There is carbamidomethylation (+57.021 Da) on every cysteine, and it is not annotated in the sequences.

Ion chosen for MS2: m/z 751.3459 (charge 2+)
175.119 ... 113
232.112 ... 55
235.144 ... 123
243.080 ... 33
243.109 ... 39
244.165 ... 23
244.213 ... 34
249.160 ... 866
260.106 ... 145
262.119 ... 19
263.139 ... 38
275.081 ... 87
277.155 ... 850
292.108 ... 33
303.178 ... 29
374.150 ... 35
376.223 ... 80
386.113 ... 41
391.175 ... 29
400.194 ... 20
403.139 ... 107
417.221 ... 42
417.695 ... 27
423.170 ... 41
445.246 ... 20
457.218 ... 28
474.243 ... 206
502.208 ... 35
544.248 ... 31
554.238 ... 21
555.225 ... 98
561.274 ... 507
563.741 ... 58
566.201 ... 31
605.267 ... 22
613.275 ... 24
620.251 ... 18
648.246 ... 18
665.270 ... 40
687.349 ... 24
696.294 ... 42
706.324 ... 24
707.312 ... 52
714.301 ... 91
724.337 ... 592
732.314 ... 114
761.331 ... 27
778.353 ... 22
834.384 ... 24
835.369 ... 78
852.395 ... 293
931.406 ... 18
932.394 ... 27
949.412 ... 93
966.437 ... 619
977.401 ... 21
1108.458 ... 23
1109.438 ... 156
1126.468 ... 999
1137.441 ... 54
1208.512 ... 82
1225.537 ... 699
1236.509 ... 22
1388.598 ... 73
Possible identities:
1) IYVCNQYSGNQR 0.99
Modifications: only the fixed ones
Monoisotopic mass: 1500.6780 Da
Error: -0.5 ppm
Taxon: Entamoeba histolytica
Precursor neutral mass: 1500.677 Da
Assigned peaks: {"y1": 175.119, "int VC-CO": 232.112, "int YV-CO": 235.144, "int NQ": 243.109, "a2": 249.160, "int VC": 260.106, "int YV": 263.139, "int CN": 275.081, "b2": 277.155, "y2": 303.178, "int VCN": 374.150, "b3": 376.223, "y3-NH3": 400.194, "int CNQ": 403.139, "y3": 417.221, "y7-H2O^2+": 417.695, "int YVC": 423.170, "y4-NH3": 457.218, "y4": 474.243, "int VCNQ": 502.208, "y5-NH3": 544.248, "y9-NH3^2+": 555.225, "y5": 561.274, "y9^2+": 563.741, "int CNQY": 566.201, "y10^2+": 613.275, "y6-H2O": 706.324, "y6-NH3": 707.312, "y6": 724.337, "b6-NH3": 761.331, "b6": 778.353, "y7-H2O": 834.384, "y7-NH3": 835.369, "y7": 852.395, "y8-NH3": 949.412, "y8": 966.437, "y9-H2O": 1108.458, "y9-NH3": 1109.438, "y9": 1126.468, "y10-NH3": 1208.512, "y10": 1225.537, "y11": 1388.598}

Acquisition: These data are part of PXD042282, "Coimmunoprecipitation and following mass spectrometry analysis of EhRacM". organism=Entamoeba histolytica HM-1:IMSS. Recorded for this sample: strain: HM-1:IMSS; material: trophozoites; genotype: HA-EhRacM overexpression; treatment: DSP crosslinking; medium: BIS medium; extract: anti-HA co-immunoprecipitation eluate. Enzymatic digestion was performed using trypsin. Note that the instrument was Orbitrap Fusion Lumos.